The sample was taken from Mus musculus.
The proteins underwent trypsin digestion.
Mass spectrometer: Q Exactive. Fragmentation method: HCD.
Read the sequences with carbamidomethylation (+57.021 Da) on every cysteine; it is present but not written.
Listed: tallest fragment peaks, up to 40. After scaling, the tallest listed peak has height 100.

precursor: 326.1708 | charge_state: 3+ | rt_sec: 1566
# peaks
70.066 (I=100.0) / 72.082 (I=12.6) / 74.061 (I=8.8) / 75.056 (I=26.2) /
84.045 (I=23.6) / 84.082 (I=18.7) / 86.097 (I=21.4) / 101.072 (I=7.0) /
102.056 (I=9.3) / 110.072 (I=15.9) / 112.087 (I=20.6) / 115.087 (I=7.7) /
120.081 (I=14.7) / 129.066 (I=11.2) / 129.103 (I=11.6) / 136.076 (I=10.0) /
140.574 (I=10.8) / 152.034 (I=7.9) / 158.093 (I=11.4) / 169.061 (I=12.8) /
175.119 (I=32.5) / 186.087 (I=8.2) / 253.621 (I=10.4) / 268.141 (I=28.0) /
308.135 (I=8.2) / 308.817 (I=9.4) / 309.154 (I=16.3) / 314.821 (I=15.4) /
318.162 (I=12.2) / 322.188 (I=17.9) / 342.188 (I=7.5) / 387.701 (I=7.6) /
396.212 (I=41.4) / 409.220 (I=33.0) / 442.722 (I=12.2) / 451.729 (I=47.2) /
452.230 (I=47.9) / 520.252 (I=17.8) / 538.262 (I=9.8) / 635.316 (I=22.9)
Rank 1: GQRPESFR
Chance of being right: 99%
Mods: none
Precursor error: +2.0 ppm
Explained intensity: 68%
Cleavages seen: 6 of 7
From protein: Sigma intracellular receptor 2 (Tmem97, Q8VD00)
Species: Mus musculus
Assignments:
  70.07 immonium P
  84.05 immonium E-H2O
  101.07 immonium Q
  102.06 immonium E
  112.09 immonium R-NH3
  120.08 immonium F
  158.09 a2
  169.06 b2-NH3
  175.12 y1
  186.09 b2
  309.15 y5-H2O^2
  318.16 y5^2
  322.19 y2
  342.19 b3
  387.70 y6-NH3^2
  396.21 y6^2
  409.22 y3
  451.73 y7-NH3^2
  452.23 y7-NH3^2+i
  520.25 y4-H2O
  538.26 y4
  635.32 y5